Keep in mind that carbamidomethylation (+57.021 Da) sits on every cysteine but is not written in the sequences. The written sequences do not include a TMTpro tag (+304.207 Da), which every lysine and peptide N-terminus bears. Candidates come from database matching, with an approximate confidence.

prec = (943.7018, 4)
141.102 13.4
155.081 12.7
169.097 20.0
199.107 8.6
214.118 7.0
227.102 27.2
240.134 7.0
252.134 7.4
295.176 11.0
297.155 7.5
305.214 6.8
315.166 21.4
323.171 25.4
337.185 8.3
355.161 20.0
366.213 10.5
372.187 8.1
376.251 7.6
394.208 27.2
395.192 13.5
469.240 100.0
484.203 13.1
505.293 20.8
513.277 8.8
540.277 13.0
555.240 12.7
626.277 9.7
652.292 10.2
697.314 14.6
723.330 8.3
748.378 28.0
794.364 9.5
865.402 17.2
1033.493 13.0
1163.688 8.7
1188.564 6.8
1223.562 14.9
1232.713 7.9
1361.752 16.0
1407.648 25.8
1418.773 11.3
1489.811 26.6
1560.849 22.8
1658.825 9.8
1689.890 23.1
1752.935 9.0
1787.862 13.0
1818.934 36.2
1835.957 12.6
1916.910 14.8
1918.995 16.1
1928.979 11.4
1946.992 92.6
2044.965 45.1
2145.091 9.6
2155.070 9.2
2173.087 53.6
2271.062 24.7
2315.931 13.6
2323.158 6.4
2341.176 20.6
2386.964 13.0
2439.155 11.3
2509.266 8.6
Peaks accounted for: 469.240 is y6, 1946.992 is b13-H3PO4, 2173.087 is b15-H3PO4, 2044.965 is b13, 1818.934 is b12-H3PO4, 394.208 is int. PGPAA, 227.102 is int. EP, 1489.811 is b9-H3PO4, 323.171 is int. APGP, 2271.062 is b15, 1689.890 is b11-H3PO4, 1560.849 is b10-H3PO4, 315.166 is y4, 505.293 is b2, 2341.176 is b17-H3PO4, 355.161 is int. EQP, 169.097 is int. PA, 1361.752 is b7-H3PO4, 1916.910 is b12, 395.192 is int. PEPA, 141.102 is int. PA-CO, 484.203 is int. EEQP, 540.277 is y7, 1787.862 is b11, 155.081 is int. PG, 555.240 is int. PEQEA, 2439.155 is b17, 1418.773 is b8-H3PO4, 652.292 is int. PAPEQE, 1658.825 is b10, 626.277 is int. PEQEAA, 1163.688 is b5, 199.107 is int. EP-CO, 2509.266 is b19-H3PO4, 337.185 is int. PAPA, 372.187 is y5, 1232.713 is b6-H3PO4, 376.251 is b1, 297.155 is y4-H2O, 252.134 is int. PGP, 214.118 is int. AAA, 240.134 is int. APA, 305.214 is intact tag
Interpretation: AEPEKS(+79.97)EGAAEEQPEPAPAPEQEAAAPGPAAG
Chance of being right: 0.99
PTMs: phosphorylation on S6
Calculated mass: 3770.7810 Da
Precursor error: -0.8 ppm
Explained intensity: 76%
Species: Rattus norvegicus
Measured neutral mass: 3770.778 Da

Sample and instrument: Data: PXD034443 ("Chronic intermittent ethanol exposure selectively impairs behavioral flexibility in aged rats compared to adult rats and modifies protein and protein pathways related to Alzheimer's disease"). The analysed material came from Rattus norvegicus. Conditions of this sample: material: hippocampus; time: aged (70 weeks old at start); extract: phosphopeptide enrichment; tmt mix: ethanol gavage and water gavage rats; fraction: 11. Proteins were subjected to digestion with trypsin. Mass spectrometer: Q Exactive HF.